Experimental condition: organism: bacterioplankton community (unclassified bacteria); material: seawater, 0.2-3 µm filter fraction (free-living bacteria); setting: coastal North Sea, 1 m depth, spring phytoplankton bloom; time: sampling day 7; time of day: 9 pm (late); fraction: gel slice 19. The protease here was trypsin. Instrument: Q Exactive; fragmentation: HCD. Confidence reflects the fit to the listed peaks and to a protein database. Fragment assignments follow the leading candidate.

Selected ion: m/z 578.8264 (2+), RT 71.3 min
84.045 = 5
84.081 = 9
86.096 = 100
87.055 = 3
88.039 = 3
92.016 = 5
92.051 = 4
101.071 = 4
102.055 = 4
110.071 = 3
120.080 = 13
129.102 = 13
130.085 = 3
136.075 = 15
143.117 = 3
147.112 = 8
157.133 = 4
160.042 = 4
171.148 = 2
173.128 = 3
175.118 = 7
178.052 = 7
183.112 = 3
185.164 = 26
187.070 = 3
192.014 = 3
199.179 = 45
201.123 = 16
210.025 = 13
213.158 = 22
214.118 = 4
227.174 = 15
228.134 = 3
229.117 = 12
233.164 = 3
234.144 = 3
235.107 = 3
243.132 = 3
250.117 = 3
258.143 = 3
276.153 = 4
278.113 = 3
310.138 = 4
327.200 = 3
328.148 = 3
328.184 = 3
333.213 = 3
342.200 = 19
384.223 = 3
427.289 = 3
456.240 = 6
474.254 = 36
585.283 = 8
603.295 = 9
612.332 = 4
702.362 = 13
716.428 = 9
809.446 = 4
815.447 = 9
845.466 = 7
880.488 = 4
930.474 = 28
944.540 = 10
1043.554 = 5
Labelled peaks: 147.112 = y1 +K | 276.153 = y2 +E | 474.254 = y4 +PT | 603.295 = y5 +E | 702.362 = y6 +V | 815.447 = y7 +I | 930.474 = y8 +D | 1043.554 = y9 +L | 227.174 = b2 +LL | 342.200 = b3 +D | 129.102 = y1-H2O | 130.085 = y1-NH3 | 258.143 = y2-H2O | 456.240 = y4-H2O | 585.283 = y5-H2O | 199.179 = a2 | 185.164 = internal IV-CO | 201.123 = internal LD-CO | 213.158 = internal IV | 229.117 = internal LD | 310.138 = internal EPT-H2O | 328.148 = internal EPT | 328.184 = internal DIV | 84.045 = immonium E-H2O | 84.081 = immonium K-NH3 | 86.096 = immonium L/I | 88.039 = immonium D | 102.055 = immonium E
Ranked matches:
#1 LLDIVEPTEK - 99%
Molecular formula: C52H89N11O18
Matched intensity: 71%
Backbone bonds with an ion: 8 of 9
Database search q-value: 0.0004
Measured neutral mass: 1155.638 Da
Order not shown by the fragments: P7-T8